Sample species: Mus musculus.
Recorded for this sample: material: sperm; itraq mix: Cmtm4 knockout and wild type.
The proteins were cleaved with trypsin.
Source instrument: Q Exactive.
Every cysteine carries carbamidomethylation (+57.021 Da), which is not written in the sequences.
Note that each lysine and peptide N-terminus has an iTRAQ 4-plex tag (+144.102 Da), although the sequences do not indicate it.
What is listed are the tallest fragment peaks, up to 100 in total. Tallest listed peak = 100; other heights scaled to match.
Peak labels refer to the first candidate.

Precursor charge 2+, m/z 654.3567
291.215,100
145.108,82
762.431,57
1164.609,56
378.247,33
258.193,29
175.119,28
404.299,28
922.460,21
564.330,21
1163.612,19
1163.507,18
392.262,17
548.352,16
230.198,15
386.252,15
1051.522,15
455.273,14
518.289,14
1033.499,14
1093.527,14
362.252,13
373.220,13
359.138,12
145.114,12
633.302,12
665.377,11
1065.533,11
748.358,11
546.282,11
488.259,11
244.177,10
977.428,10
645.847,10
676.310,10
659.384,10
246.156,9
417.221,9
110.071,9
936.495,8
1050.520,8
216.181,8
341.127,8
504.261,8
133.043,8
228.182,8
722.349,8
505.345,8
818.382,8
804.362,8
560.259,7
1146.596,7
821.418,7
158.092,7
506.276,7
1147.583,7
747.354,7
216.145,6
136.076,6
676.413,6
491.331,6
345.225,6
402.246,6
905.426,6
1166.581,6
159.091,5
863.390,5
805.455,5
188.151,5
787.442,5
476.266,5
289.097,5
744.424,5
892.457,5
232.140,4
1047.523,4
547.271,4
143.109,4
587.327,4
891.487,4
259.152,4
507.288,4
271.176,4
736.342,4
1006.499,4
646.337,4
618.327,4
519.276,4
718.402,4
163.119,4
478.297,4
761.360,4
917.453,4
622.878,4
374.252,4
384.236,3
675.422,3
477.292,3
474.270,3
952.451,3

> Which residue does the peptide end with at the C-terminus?
It is lysine (K).

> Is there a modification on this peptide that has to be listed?
None.

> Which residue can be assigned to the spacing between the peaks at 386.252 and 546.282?
That is a gap of 160.030, so it matches cysteine (C) with carbamidomethylation (residue mass 160.031).

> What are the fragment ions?
291.215 is y1+ +K; 404.299 is y2+ +I; 564.330 is y3+ +C; 665.377 is y4+ +T; 762.431 is y5+ +P; 922.460 is y6+ +C; 1050.520 is y7+ +Q; 258.193 is b1+ +L; 386.252 is b2+ +Q; 546.282 is b3+ +C; 744.424 is y5-H2O+; 905.426 is y6-NH3+; 1033.499 is y7-NH3+; 230.198 is a1+; 518.289 is a3+; 645.847 is precursor-NH3++; 341.127 is int. CPT-H2O; 359.138 is int. CPT; 133.043 is immonium C(cam); 145.108 is intact tag

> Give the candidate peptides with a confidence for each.
LQCPTCIK
P(correct): 0.99
Other contenders: none

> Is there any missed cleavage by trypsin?
Count: 0.